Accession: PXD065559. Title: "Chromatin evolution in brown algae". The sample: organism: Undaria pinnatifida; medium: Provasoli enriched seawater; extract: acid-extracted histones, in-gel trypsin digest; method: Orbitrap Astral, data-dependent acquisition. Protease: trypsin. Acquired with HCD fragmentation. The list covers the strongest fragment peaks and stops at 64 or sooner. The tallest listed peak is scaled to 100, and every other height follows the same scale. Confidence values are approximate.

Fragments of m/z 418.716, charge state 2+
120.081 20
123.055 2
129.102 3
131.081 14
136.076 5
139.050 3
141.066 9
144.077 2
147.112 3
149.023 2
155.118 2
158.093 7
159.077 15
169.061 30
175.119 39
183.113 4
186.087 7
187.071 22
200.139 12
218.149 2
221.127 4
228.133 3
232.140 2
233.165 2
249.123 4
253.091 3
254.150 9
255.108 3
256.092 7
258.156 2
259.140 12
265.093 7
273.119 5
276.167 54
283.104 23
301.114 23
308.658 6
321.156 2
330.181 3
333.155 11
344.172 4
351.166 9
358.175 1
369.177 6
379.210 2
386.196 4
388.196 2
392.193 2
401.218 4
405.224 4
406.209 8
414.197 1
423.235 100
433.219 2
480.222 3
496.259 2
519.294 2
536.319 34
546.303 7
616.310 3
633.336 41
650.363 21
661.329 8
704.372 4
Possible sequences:
* [Formyl]-SANIFTR	0.90
Modified residues: formylation on the N-terminus
Monoisotopic mass: 835.4188 Da
Backbone bonds with an ion: 5 of 6
Measured neutral mass: 835.417 Da
Order not shown by the fragments: S1-A2
Annotation: Imm-F at 120.081, y1-17 at 158.093, a2 at 159.077, b2-18 at 169.061, y1 at 175.119, internal-AN at 186.087, b2 at 187.071, internal-NI-28 at 200.139, internal-FT-28 at 221.127, internal-NI at 228.133, internal-FT at 249.123, y2-18 at 258.156, y2-17 at 259.140, a3 at 273.119, y2 at 276.167, b3-18 at 283.104, b3 at 301.114, y3-18 at 405.224, y3-17 at 406.209, b4 at 414.197, y3 at 423.235, y4-17 at 519.294, y4 at 536.319, y5-17 at 633.336, y5 at 650.363, y6-17 at 704.372